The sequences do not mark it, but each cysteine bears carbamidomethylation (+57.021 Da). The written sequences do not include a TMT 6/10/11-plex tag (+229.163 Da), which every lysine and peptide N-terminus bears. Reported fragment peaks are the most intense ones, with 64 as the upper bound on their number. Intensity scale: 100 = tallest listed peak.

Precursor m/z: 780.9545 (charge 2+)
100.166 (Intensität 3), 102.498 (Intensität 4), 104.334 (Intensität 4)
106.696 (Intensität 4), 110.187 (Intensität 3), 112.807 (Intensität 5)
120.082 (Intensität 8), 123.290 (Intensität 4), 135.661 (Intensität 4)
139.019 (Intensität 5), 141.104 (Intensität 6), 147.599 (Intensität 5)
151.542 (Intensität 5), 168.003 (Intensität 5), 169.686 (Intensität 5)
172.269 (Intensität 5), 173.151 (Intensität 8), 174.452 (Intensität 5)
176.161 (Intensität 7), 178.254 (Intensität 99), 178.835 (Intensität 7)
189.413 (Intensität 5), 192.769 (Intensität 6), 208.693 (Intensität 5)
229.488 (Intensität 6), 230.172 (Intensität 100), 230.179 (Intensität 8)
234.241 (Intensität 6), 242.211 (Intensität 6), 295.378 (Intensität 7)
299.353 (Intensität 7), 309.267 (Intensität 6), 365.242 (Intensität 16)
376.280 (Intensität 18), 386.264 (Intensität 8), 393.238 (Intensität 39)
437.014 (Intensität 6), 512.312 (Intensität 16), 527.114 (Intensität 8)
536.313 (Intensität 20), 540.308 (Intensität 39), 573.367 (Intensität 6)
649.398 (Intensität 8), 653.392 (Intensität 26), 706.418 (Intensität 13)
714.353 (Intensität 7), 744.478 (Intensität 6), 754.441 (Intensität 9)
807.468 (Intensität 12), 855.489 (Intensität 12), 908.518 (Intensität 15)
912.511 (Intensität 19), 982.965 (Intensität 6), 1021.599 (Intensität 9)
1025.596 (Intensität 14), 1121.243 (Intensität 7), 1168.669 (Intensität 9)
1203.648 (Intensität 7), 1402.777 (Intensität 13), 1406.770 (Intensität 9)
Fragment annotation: 376.280 [y1 +K]; 536.313 [y2 +C]; 649.398 [y3 +I]; 706.418 [y4 +G]; 807.468 [y5 +T]; 908.518 [y6 +T]; 1021.599 [y7 +L]; 1168.669 [y8 +F]; 393.238 [b1 +Y]; 540.308 [b2 +F]; 653.392 [b3 +L]; 754.441 [b4 +T]; 855.489 [b5 +T]; 912.511 [b6 +G]; 1025.596 [b7 +I]; 365.242 [a1]; 512.312 [a2]; 120.082 [immonium F]; 230.172 [cleaved tag]
Peptide: YFLTTGICK, probability 99%
PTMs: only the fixed ones | Molecular formula: C67[13C]8H119N13[15N]2O18S | Share of listed intensity explained: 54% | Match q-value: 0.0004 | Residues the ladder does not order: none

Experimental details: The sample is from Desulfitobacterium hafniense DCB-2. Sample details: strain: DCB-2; material: cells; extract: OFF-Gel peptide fraction; fraction: 12. The protease used was trypsin. MS2 spectra: HCD, acquired on Orbitrap Fusion Lumos.